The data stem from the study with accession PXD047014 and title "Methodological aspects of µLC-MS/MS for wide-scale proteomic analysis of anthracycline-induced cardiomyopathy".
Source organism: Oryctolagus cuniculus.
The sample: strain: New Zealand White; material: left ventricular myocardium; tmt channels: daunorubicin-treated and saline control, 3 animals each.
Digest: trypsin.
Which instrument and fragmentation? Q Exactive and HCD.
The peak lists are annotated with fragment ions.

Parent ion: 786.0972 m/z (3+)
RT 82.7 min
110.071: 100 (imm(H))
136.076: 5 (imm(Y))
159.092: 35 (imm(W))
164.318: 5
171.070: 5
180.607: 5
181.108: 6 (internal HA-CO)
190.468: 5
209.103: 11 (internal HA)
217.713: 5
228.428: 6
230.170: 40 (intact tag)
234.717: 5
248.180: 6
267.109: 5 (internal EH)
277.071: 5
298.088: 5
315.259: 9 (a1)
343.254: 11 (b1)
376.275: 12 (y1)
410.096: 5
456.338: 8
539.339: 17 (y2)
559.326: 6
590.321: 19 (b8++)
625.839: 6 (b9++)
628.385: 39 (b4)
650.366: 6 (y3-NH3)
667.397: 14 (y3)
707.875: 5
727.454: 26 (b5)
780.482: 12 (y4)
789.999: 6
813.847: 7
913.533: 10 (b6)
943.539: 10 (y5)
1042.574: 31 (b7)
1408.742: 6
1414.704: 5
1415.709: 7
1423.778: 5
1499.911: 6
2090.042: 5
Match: (tmt)-LGIDVWEHAYYLQYK(tmt) - confident, 98%
Modifications: a TMT 6/10/11-plex tag on the N-terminus and a TMT 6/10/11-plex tag on K15
Molecular formula: C108[13C]8H168N22[15N]2O28
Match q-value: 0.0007
Protein match: Superoxide dismutase [Mn], mitochondrial (SOD2, P41982)
Taxon: Oryctolagus cuniculus
Measured neutral mass: 2355.270 Da
Cleavage: one end was not made by the enzyme
Residues the ladder does not order: G2-D4